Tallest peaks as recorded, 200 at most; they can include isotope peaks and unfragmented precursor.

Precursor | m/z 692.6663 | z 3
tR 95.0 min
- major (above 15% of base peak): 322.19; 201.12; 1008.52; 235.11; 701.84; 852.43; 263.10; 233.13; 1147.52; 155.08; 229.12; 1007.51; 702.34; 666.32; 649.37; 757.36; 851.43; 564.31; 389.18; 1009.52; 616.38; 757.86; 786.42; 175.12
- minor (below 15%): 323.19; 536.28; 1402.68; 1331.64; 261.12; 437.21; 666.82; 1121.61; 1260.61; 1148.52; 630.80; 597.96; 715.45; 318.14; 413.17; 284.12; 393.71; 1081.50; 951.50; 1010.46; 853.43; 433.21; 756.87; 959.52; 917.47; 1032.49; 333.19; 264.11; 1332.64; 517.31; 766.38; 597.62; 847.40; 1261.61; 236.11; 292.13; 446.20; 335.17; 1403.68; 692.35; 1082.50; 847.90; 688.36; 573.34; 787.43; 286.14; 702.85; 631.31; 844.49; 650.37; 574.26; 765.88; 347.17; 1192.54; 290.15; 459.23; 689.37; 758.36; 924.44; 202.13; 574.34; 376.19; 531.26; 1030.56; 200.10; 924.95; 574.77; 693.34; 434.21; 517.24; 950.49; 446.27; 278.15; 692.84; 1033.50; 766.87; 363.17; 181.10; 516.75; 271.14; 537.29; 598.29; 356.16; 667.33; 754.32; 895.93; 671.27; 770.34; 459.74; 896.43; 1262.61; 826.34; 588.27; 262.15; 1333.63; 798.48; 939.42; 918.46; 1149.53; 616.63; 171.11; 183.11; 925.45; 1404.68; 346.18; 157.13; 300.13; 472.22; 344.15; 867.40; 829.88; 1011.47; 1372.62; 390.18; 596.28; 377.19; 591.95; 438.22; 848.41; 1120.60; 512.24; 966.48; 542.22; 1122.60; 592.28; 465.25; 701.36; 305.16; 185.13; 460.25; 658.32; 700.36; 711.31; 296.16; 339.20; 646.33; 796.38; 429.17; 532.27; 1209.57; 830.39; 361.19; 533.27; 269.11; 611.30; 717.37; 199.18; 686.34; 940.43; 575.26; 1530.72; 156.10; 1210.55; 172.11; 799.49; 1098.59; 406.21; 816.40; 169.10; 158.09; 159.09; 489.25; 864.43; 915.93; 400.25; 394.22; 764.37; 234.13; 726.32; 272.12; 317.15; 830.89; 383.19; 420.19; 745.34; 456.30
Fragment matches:
175.12 → y1
322.19 → y2
437.21 → y3
536.28 → y4
649.37 → y5
786.42 → y6
393.71 → y6++
917.47 → y7
459.23 → y7++
1032.49 → y8
516.75 → y8++
1147.52 → y9
574.26 → y9++
1260.61 → y10
630.80 → y10++
1331.64 → y11
666.32 → y11++
1402.68 → y12
701.84 → y12++
765.88 → y13++
847.40 → y14++
895.93 → y15++
597.62 → y15+++
924.44 → y16++
616.63 → y16+++
229.12 → b2
286.14 → b3
383.19 → b4
158.09 → y1-NH3
305.16 → y2-NH3
420.19 → y3-NH3
756.87 → y13-H2O++
757.36 → y13-NH3++
915.93 → y16-NH3++
201.12 → a2
155.08 → GP internal
157.13 → AI-CO internal
171.11 → LG internal
172.11 → QA-CO internal
185.13 → AI internal
200.10 → QA internal
233.13 → PY-CO internal
235.11 → DF-CO internal
261.12 → PY internal
263.10 → DF internal
269.11 → MH internal
271.14 → QAA internal
292.13 → YQ internal
318.14 → GPY internal
344.15 → IDD internal
363.17 → YQA internal
389.18 → PYQ internal
446.20 → GPYQ internal
465.25 → HLVD internal
531.26 → PYQAA internal
202.13 → a2 M+1
234.13 → PY-CO internal M+1
236.11 → DF-CO internal M+1
264.11 → DF internal M+1
323.19 → y2 M+1
390.18 → PYQ internal M+1
394.22 → y6++ M+1
438.22 → y3 M+1
459.74 → y7++ M+1
537.29 → y4 M+1
574.77 → y9++ M+1
597.96 → y15+++ M+1
598.29 → y15+++ M+2
631.31 → y10++ M+1
650.37 → y5 M+1
666.82 → y11++ M+1
667.33 → y11++ M+2
702.34 → y12++ M+1
702.85 → y12++ M+2
757.86 → y13-NH3++ M+1
758.36 → y13-NH3++ M+2
766.38 → y13++ M+1
787.43 → y6 M+1
847.90 → y14++ M+1
896.43 → y15++ M+1
918.46 → y7 M+1
924.95 → y16++ M+1
925.45 → y16++ M+2
1033.50 → y8 M+1
1261.61 → y10 M+1
1262.61 → y10 M+2
1332.64 → y11 M+1
1333.63 → y11 M+2
1403.68 → y12 M+1
1404.68 → y12 M+2
Call: DLGPYQAAIDDMHLVDFR
Match confidence: 99%
Modifications: none; Molecular formula: C92H138N24O29S; Theoretical neutral mass: 2074.9782 Da; Share of listed intensity explained: 62%; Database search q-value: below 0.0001; Protein's organism: Paracoccus denitrificans; Order not shown by the fragments: D1-L2

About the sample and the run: In terms of species, the sample is from Paracoccus denitrificans SD1. Conditions of this sample: material: cells. Digestion of the proteins employed trypsin. The spectra come from Orbitrap Exploris 480, and fragmentation was by HCD.